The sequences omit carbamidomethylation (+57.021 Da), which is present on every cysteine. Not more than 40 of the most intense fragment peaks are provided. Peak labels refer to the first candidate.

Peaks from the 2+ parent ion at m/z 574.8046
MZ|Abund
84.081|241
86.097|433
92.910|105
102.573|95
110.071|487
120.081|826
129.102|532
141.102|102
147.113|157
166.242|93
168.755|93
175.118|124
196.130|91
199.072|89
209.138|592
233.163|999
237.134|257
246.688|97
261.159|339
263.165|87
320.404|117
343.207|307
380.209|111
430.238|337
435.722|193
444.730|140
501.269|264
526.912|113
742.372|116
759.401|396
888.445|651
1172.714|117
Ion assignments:
mz,ion
175.118,y(1) +R
343.207,y(3) +PA
430.238,y(4) +S
759.401,y(7) +SNK
380.209,y(7)^2+
888.445,y(8) +E
444.730,y(8)^2+
501.269,y(9)^2+ +L
261.159,b(2) +FL
435.722,y(8)-H2O^2+
233.163,a(2)
84.081,imm. K-NH3
86.097,imm. L/I
120.081,imm. F
Proposed peptide: FLESNKSPAR (0.99)
PTMs: none
Theoretical neutral mass: 1147.5986 Da
Mass error: -3.4 ppm
Backbone bonds with an ion: 6 of 9
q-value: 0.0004
Source protein: Isocitrate dehydrogenase [NADP] (idh, A0A0K2G8E9)
Residues: 641-650
Precursor neutral mass: 1147.595 Da
Order not shown by the fragments: S4-K6, P8-A9

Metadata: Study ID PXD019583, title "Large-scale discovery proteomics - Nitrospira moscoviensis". The specimen is from Nitrospira moscoviensis. Recorded for this sample: run type: fraction series; strain: M-1; genome: NZ_CP011801.1; material: cells; medium: NOB mineral salts medium with nitrite; setting: membrane bioreactor, steady state; extract: soluble protein fraction, high pH reversed-phase fractionated; fraction: high pH fraction 3. Proteins were proteolysed with trypsin. The spectra were recorded on Q Exactive.